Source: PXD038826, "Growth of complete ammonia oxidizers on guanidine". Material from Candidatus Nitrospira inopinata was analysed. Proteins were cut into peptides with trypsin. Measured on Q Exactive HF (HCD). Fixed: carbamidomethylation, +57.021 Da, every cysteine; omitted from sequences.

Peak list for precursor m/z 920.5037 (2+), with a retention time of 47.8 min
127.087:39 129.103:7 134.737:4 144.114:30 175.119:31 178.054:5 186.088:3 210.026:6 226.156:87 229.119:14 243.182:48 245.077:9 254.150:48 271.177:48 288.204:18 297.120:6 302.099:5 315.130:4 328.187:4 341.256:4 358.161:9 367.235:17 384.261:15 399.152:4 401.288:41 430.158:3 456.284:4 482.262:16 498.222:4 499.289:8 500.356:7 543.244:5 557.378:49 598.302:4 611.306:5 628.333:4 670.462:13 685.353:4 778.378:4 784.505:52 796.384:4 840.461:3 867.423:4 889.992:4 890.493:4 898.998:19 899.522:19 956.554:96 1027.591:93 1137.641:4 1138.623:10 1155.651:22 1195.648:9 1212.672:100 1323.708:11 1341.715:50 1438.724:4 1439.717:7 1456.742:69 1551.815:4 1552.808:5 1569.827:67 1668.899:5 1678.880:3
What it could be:
  [Carbamyl]-KVLDEGQAGDNIGVLLR: 45%
  K[Carbamyl]VLDEGQAGDNIGVLLR: 45%
Organism: Candidatus Nitrospira | Measured neutral mass: 1838.993 Da
Explained peaks for the leading candidate:
127.087 39 unassigned
129.103 7 unassigned
134.737 4 unassigned
144.114 30 a1
175.119 31 y1
178.054 5 unassigned
186.088 3 internal GQ
210.026 6 unassigned
226.156 87 unassigned
229.119 14 internal LD
243.182 48 a2
245.077 9 internal DE
254.150 48 b2-NH3
271.177 48 b2
288.204 18 y2
297.120 6 internal EGQ-H2O
302.099 5 internal DEG
315.130 4 internal EGQ
328.187 4 internal VLD
341.256 4 unassigned
358.161 9 internal LDE
367.235 17 b3-NH3
384.261 15 b3
399.152 4 unassigned
401.288 41 y3
430.158 3 internal DEGQ
456.284 4 unassigned
482.262 16 b4-NH3
498.222 4 unassigned
499.289 8 b4
500.356 7 y4
543.244 5 unassigned
557.378 49 y5
598.302 4 unassigned
611.306 5 b5-NH3
628.333 4 b5
670.462 13 y6
685.353 4 b6
778.378 4 unassigned
784.505 52 y7
796.384 4 b7-NH3
840.461 3 unassigned
867.423 4 b8-NH3
889.992 4 unassigned
890.493 4 unassigned
898.998 19 unassigned
899.522 19 unassigned
956.554 96 y9
1027.591 93 y10
1137.641 4 y11-H2O
1138.623 10 y11-NH3
1155.651 22 y11
1195.648 9 y12-NH3
1212.672 100 y12
1323.708 11 y13-H2O
1341.715 50 y13
1438.724 4 y14-H2O
1439.717 7 b14
1456.742 69 y14
1551.815 4 y15-H2O
1552.808 5 b15
1569.827 67 y15
1668.899 5 y16
1678.880 3 unassigned